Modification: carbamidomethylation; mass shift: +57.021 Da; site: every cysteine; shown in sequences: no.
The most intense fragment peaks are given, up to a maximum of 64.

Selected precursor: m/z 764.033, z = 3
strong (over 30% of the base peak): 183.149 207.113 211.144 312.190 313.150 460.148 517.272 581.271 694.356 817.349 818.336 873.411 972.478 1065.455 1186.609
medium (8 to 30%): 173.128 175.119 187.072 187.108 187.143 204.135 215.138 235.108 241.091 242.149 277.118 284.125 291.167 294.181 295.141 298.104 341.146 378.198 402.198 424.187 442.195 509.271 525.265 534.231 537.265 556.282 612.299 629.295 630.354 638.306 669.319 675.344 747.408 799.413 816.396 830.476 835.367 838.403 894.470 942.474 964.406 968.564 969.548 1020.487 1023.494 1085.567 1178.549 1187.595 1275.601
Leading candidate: AALQQYYPSCDVSILGM(ox)TTR [90%]
Elemental formula: C98H156N26O33S2
Explained intensity: 17%
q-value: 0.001
From protein: Porphobilinogen deaminase (hemC, Q1LJQ4)
Organism: Cupriavidus metallidurans
Precursor neutral mass: 2289.077 Da
Interpreted peaks: y5 581.271 | y6 694.356 | y5-CH4SO 517.272 | y8-CH4SO 830.476 | y8 894.470 | y12-H2O 2+ 669.319 | b7 838.403 | y6-CH4SO 630.354 | y1 175.119 | b6 675.344

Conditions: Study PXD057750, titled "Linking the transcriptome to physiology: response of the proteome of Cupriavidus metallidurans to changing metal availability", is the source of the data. Organism: Cupriavidus metallidurans CH34. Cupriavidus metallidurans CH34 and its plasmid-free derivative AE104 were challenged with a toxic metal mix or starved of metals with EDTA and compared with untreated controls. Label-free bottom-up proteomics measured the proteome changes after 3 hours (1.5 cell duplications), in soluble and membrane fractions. Experimental condition: medium: Tris-buffered mineral salt medium with sodium gluconate. The peptides come from proteins digested with trypsin. Instrument = Orbitrap Exploris 480; fragmentation = HCD.